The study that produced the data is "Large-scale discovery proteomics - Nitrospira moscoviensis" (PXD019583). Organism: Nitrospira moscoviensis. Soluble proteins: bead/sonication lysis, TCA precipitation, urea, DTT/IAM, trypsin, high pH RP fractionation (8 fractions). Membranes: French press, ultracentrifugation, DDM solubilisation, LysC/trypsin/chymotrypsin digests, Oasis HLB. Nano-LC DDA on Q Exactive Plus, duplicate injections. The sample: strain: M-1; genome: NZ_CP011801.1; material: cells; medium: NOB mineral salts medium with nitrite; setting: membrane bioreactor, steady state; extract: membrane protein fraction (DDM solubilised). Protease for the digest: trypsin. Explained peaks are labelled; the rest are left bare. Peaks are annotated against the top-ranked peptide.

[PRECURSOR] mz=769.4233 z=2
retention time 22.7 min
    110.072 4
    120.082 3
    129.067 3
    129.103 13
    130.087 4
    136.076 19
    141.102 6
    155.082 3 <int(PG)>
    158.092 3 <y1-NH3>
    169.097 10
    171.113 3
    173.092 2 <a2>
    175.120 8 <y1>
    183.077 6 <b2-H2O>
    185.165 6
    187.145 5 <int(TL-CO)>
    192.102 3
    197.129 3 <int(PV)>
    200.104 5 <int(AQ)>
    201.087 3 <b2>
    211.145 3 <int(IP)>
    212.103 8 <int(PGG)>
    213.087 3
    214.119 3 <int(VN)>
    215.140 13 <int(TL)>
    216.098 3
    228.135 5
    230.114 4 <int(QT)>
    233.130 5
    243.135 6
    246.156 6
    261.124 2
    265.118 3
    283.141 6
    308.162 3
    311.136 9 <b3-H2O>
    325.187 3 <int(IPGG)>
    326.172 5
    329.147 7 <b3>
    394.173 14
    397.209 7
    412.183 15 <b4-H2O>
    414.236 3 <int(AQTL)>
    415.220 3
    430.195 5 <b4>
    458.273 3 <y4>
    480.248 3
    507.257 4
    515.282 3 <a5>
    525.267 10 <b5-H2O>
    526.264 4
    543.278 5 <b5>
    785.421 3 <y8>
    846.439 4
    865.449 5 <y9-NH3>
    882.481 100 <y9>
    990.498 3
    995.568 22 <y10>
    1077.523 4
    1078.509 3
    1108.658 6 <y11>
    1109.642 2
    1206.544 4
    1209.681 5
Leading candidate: EAQTLIPGGVNSPVR (0.99)
Mass error: +3.9 ppm; Matched intensity: 59%; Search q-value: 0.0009; From protein: Glutamate-1-semialdehyde 2,1-aminomutase (hemL, A0A0K2GJ57); Position in protein: 12-26; Taxon: Nitrospira moscoviensis; Termini: one end was not made by the enzyme; Order not fixed by the main ion series: E1-A2, G8-N11, S12-V14